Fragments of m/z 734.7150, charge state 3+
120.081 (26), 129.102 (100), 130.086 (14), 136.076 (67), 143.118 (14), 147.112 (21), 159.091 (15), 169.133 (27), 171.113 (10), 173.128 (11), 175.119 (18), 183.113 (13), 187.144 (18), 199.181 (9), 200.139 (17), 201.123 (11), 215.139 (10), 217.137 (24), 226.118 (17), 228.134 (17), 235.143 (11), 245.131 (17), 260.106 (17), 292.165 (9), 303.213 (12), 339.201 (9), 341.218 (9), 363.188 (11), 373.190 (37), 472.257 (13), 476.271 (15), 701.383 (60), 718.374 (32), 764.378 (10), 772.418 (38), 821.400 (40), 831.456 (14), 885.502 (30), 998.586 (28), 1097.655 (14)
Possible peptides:
- YKGGKLEYVETLGGGMMAAVK 60%
Observed mass: 2201.123 Da
Peak labels: 129.102 = y(1)-18; 136.076 = imm. Y; 821.400 = y(9); 147.112 = y(1); 130.086 = y(1)-17; 764.378 = y(8); 292.165 = b(2)

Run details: Peptides were produced with trypsin as the protease. Run on Q Exactive, fragmented with HCD.